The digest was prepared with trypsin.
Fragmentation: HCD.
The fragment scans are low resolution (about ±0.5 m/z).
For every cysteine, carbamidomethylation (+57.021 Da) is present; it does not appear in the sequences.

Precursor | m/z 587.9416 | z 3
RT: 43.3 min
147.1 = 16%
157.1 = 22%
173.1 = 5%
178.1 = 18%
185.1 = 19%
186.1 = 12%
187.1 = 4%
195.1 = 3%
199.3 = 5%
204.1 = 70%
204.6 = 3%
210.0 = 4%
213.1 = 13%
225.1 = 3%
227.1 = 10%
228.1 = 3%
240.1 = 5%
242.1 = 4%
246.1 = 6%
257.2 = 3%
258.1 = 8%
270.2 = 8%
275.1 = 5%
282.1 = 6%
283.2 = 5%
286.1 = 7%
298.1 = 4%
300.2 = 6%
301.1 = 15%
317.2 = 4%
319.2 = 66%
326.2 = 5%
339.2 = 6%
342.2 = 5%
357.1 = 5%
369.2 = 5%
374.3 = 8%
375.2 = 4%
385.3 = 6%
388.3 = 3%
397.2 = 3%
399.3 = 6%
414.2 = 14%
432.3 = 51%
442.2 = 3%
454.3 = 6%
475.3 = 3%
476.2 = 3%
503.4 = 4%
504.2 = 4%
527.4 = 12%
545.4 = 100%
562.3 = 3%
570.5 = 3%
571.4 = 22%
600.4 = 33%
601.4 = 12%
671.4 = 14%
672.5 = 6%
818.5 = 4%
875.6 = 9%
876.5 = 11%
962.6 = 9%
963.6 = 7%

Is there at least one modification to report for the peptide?
Modifications to report: none.

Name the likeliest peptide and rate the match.
GDQLLQEGDDESSAAVK (99%)

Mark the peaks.
147.1  y1
173.1  b2
246.1  y2
300.2  y3-17
301.1  b3
317.2  y3
388.3  y4
397.2  b4-17
414.2  b4
475.3  y5
527.4  b5 or b10-18(2+)
545.4  y11-18(2+) or y6-17
562.3  y6
600.4  b11(2+)

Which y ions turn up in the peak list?
y1, y2, y3, y4, y5 and y6.

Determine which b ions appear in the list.
b2, b3, b4 and b11.